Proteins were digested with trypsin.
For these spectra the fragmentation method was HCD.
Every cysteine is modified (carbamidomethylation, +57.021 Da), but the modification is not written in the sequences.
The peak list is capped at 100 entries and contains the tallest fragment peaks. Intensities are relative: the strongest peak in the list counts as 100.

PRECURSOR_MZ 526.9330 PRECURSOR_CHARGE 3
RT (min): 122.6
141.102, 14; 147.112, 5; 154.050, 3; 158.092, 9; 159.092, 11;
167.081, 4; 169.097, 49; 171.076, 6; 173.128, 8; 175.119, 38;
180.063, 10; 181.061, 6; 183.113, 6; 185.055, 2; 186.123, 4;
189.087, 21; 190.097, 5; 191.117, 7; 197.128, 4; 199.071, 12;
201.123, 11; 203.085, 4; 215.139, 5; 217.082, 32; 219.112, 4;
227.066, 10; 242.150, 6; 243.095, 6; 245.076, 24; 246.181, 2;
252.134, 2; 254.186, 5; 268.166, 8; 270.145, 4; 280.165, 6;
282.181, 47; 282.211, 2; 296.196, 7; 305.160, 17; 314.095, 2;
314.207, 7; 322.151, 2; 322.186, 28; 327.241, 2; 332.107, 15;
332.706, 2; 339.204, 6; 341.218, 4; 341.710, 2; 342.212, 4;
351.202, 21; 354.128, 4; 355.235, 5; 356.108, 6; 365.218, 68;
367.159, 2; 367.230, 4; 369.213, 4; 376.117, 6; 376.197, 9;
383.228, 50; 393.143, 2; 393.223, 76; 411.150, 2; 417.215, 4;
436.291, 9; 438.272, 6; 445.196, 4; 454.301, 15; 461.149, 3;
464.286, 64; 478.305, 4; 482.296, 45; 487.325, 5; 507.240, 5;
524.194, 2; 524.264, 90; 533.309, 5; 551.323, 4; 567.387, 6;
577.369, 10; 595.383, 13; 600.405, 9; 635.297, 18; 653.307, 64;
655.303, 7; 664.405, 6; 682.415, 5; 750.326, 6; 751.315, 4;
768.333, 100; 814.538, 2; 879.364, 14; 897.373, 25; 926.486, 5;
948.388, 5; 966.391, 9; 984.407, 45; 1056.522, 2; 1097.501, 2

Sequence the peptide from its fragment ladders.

The precursor has m/z 526.9330 and charge 3+, which gives a neutral mass of 1577.777 Da.

y ions: C-terminus first, starting mass water plus a proton (19.018):
y1 175.119: +156.101 = R
y2 322.186: +147.067 = F
y3 393.223: +71.037 = A
y4 524.264: +131.041 = M
y5 653.307: +129.043 = E
y6 768.333: +115.026 = D
y7 897.373: +129.040 = E
y8 984.407: +87.034 = S
y9 1097.501: +113.094 = L/I
From the final y ion to the whole peptide (MH+): 481.28 = a gap, left open

Here is the b series, read from the N-terminus and starting from a proton (1.007):
b2 169.097: +168.090 = a gap that may be A + P (this step gives no order)
b3 282.181: +113.084 = L/I
b4 383.228: +101.047 = T
b5 482.296: +99.068 = V
b6 595.383: +113.087 = L/I
b7 682.415: +87.032 = S
b9 926.486: +244.071 = a gap that may be D + E, or M(+15.99) + P (this step gives no order)

Reading, N- to C-terminus: <gap 168.090>LTVLSEDEMAFR (unresolved stretches are given as masses). I and L are not distinguished.

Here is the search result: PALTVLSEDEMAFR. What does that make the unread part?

PA accounts for the 168.090 gap (calc. 168.090).
Calculated mass 1577.776 Da; observed 1577.777 Da.

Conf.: 99%
Annotation:
a2+: 141.102
y1-NH3+: 158.092
b2+: 169.097
int(TV-CO): 173.128
y1+: 175.119
int(TV-H2O): 183.113
int(SE-CO): 189.087
int(AF-CO): 191.117
int(LT-H2O): 197.128
int(SE-H2O): 199.071
int(TV): 201.123
int(MA): 203.085
int(LT): 215.139
int(SE): 217.082
int(AF): 219.112
int(ED-H2O): 227.066
int(ED): 245.076
a3+: 254.186
b3+: 282.181
int(LTV-H2O): 296.196
y2-NH3+: 305.160
int(SED-H2O): 314.095
int(LTV): 314.207
y2+: 322.186
int(SED): 332.107
a4+: 355.235
b4-H2O+: 365.218
int(DEM): 376.117
y3-NH3+: 376.197
b4+: 383.228
y3+: 393.223
int(LSED): 445.196
a5+: 454.301
int(SEDE): 461.149
b5-H2O+: 464.286
b5+: 482.296
y4-NH3+: 507.240
y4+: 524.264
a6+: 567.387
b6-H2O+: 577.369
b6+: 595.383
y5-H2O+: 635.297
y5+: 653.307
b7-H2O+: 664.405
b7+: 682.415
y6-H2O+: 750.326
y6+: 768.333
y7-H2O+: 879.364
y7+: 897.373
b9+: 926.486
y8-H2O+: 966.391
y8+: 984.407
y9+: 1097.501